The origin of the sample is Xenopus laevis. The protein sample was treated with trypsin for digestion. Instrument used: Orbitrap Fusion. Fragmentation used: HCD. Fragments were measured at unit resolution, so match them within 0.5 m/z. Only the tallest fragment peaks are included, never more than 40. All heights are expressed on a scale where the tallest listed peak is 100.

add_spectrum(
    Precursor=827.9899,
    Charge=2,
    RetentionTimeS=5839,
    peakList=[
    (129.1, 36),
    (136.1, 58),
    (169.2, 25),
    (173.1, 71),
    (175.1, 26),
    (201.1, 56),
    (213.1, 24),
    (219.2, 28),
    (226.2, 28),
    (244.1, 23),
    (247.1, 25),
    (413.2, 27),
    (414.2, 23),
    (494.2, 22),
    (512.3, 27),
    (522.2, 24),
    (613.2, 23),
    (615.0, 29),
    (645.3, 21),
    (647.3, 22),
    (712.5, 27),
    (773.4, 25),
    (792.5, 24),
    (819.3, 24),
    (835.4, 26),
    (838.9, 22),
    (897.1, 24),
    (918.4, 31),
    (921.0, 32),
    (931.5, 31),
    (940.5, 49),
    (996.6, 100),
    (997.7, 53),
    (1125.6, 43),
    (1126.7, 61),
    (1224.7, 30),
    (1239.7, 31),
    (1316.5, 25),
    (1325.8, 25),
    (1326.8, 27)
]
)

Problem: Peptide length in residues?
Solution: Residues: 16.

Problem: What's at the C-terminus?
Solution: Arginine, i.e. R.

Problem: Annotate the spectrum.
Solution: 173.1 a2 | 175.1 y1 | 201.1 b2 | 413.2 b4-H2O | 512.3 b5-H2O | 613.2 y12^2 | 712.5 y6 | 773.4 b8 | 819.3 parent-H2O^2 | 996.6 y10 | 997.7 y10 13C | 1125.6 y11 | 1224.7 y12 | 1325.8 y13

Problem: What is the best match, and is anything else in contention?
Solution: TVETVEGGGIVVLLLR (99%)

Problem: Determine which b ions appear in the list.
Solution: b2 and b8.

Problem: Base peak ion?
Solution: m/z 996.6 is labelled y10, which refers to the last 10 residues (GGGIVVLLLR), charge 1+.